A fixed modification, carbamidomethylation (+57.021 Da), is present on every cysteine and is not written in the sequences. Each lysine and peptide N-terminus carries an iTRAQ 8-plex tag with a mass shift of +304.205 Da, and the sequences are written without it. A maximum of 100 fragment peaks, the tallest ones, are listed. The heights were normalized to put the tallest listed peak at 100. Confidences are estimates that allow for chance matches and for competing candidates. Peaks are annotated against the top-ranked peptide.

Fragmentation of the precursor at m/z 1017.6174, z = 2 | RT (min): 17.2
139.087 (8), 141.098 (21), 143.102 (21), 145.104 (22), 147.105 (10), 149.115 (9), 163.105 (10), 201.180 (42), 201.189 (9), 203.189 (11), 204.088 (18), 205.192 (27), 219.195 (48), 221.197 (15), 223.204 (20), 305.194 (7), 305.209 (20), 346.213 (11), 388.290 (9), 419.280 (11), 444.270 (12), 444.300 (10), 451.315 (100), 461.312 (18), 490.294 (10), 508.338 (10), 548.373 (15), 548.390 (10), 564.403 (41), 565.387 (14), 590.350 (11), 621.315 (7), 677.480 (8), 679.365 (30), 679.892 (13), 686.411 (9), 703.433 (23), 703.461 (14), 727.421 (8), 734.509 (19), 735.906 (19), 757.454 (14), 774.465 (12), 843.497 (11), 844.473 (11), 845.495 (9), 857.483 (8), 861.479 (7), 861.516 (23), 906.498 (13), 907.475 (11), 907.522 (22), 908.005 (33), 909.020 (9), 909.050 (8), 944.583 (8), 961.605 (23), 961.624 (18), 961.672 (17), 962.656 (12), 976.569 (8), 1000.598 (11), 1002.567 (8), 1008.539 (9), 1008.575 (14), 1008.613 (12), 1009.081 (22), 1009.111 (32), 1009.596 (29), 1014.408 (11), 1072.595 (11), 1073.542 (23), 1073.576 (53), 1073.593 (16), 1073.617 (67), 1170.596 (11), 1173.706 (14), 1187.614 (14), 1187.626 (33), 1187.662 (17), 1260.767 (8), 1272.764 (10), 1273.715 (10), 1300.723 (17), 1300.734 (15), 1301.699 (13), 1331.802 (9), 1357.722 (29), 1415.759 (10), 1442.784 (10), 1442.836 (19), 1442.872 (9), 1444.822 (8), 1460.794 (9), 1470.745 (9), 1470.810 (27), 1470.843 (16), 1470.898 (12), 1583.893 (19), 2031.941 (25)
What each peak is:
| m/z | ion |
|---|---|
| 451.315 | y1 +K |
| 564.403 | y2 +L |
| 677.480 | y3 +I |
| 734.509 | y4 +G |
| 961.624 | y6 +NI |
| 1173.706 | y8 +PD |
| 1260.767 | y9 +S |
| 1331.802 | y10 +A |
| 1460.794 | y11 +E |
| 461.312 | b1 +R |
| 703.433 | b3 +LE |
| 774.465 | b4 +A |
| 861.516 | b5 +S |
| 1073.593 | b7 +PD |
| 1187.626 | b8 +N |
| 1300.723 | b9 +I |
| 1357.722 | b10 +G |
| 679.365 | b10^2 |
| 1470.810 | b11 +I |
| 735.906 | b11^2 |
| 1583.893 | b12 +L |
| 944.583 | y6-NH3 |
| 1442.836 | y11-H2O |
| 686.411 | b3-NH3 |
| 757.454 | b4-NH3 |
| 843.497 | b5-H2O |
| 844.473 | b5-NH3 |
| 1170.596 | b8-NH3 |
| 1008.613 | p-H2O^2 |
| 1009.111 | p-NH3^2 |
| 305.209 | cleaved tag |
Likeliest peptide: RLEASPDNIGILK, 99%
Modifications: only the fixed ones; Molecular formula: C76[13C]14H156N24[15N]2O26; Mass error: +5.3 ppm; Matched intensity: 37%; Bonds covered: 11 of 12; Protein match: Thioredoxin-like protein Clot (Ahy_A07g036163, A0A444Y1T0); Neutral mass: 2033.220 Da; Order not shown by the fragments: P6-D7

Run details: Sample from Arachis hypogaea. Proteolytic enzyme: trypsin. MS instrument: TripleTOF 5600.